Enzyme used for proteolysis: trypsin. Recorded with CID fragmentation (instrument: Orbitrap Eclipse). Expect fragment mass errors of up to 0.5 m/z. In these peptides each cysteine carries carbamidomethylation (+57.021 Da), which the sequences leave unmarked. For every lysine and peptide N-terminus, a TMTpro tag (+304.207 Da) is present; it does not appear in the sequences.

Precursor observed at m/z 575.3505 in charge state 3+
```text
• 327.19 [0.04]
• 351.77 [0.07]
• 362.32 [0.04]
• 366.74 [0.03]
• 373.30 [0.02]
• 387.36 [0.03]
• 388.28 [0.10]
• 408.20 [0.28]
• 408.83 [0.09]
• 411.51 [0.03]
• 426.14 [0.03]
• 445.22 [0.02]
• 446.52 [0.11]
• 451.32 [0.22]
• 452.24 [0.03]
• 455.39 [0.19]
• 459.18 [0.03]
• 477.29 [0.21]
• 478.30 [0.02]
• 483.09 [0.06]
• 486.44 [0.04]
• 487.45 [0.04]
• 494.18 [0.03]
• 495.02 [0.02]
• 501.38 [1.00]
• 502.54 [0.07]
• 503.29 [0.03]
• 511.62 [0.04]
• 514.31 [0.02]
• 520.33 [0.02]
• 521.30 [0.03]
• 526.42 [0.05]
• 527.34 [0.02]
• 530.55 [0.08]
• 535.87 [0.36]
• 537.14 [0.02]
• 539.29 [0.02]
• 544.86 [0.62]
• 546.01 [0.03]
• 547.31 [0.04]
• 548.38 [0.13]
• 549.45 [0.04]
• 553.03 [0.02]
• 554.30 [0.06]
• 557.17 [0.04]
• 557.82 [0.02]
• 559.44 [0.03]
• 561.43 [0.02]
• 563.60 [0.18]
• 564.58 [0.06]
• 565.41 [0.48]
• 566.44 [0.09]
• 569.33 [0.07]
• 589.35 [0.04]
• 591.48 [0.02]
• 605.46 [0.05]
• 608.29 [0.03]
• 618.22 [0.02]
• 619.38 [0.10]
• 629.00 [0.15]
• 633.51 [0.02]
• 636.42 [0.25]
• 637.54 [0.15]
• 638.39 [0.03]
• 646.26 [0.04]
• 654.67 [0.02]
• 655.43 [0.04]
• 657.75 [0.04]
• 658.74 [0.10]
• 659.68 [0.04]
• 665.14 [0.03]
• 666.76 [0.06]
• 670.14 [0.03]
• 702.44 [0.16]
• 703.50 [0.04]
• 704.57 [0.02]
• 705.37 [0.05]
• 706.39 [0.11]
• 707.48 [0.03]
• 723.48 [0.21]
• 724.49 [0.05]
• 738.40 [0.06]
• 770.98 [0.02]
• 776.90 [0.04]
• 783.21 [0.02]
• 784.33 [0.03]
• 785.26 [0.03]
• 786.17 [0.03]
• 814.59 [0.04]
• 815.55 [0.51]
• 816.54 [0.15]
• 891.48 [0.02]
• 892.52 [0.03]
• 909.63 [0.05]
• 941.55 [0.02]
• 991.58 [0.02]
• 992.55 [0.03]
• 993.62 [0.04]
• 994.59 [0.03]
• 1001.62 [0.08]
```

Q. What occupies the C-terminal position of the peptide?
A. Lysine, symbol K.

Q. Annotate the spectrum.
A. 451.32 [y1], 565.41 [y2], 636.42 [y3], 723.48 [y4], 455.39 [y5++], 589.35 [b3], 702.44 [b4], 815.55 [b5], 408.20 [b5++], 1001.62 [b6], 501.38 [b6++], 544.86 [b7++], 548.38 [y2-NH3], 619.38 [y3-NH3], 706.39 [y4-NH3], 535.87 [b7-H2O++], 561.43 [a3], 452.24 [y1 isotope], 549.45 [y2-NH3 isotope], 566.44 [y2 isotope], 703.50 [b4 isotope], 707.48 [y4-NH3 isotope], 724.49 [y4 isotope], 816.54 [b5 isotope]

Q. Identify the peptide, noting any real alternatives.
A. GQVLLWSANK
Reliability: 0.99
Also possible: nothing close

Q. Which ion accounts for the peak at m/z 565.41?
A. The annotation at m/z 565.41 is y2, which stands for the last 2 residues (NK), charge 1+.

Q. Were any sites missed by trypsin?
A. No site was missed.

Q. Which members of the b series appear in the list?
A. b3, b4, b5, b6 and b7.

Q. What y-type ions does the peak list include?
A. y1, y2, y3, y4 and y5.